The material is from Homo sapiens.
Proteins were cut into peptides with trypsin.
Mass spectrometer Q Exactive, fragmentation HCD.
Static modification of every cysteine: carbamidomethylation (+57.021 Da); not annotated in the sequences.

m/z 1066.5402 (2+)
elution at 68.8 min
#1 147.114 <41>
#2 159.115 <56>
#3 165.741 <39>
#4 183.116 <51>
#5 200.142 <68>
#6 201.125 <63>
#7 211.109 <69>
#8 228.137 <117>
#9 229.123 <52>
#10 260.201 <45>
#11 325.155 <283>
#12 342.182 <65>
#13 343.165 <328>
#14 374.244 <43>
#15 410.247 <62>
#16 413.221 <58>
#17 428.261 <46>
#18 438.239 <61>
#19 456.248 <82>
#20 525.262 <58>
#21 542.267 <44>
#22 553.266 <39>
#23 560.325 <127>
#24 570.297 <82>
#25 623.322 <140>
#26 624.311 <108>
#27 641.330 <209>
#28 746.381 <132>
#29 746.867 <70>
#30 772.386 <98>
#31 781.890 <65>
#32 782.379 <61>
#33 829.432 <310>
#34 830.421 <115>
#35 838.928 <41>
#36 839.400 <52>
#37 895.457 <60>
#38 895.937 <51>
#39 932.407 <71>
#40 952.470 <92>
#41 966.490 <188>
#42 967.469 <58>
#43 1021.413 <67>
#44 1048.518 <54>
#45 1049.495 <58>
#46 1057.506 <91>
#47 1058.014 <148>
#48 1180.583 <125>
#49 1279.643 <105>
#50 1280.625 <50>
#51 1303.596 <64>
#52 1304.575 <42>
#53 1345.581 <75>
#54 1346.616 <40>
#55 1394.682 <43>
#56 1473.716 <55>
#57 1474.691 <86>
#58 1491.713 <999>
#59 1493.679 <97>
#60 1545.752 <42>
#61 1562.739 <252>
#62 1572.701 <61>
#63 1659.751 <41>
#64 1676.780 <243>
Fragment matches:
| m/z | ion |
|---|---|
| 147.114 | y1 +K |
| 260.201 | y2 +L |
| 374.244 | y3 +N |
| 560.325 | y4 +W |
| 772.386 | y6 +PD |
| 829.432 | y7 +G |
| 966.490 | y8 +H |
| 1180.583 | y10 +DV |
| 1279.643 | y11 +V |
| 1394.682 | y12 +D |
| 1491.713 | y13 +P |
| 746.381 | y13++ |
| 1562.739 | y14 +A |
| 781.890 | y14++ |
| 1676.780 | y15 +N |
| 838.928 | y15++ |
| 895.457 | y16++ +L |
| 229.123 | b2 +EV |
| 343.165 | b3 +N |
| 456.248 | b4 +L |
| 570.297 | b5 +N |
| 641.330 | b6 +A |
| 952.470 | b9 +PDV |
| 1572.701 | b15 |
| 1048.518 | y9-NH3 |
| 1473.716 | y13-H2O |
| 1474.691 | y13-NH3 |
| 1545.752 | y14-NH3 |
| 1659.751 | y15-NH3 |
| 211.109 | b2-H2O |
| 325.155 | b3-H2O |
| 438.239 | b4-H2O |
| 553.266 | b5-NH3 |
| 623.322 | b6-H2O |
| 624.311 | b6-NH3 |
| 1049.495 | b10-H2O |
| 201.125 | a2 |
| 1057.506 | precursor-H2O++ |
| 1058.014 | precursor-NH3++ |
| 200.142 | NL-CO internal |
| 228.137 | NL internal |
| 342.182 | NLN internal |
| 413.221 | NLNA internal |
Leading candidate: EVNLNAPDVDVHGPDWNLK (99%)
Modified residues: none
Share of listed intensity explained: 81%
Bonds covered: 15 of 18
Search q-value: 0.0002
Measured neutral mass: 2131.066 Da
Specificity: one end was not made by the enzyme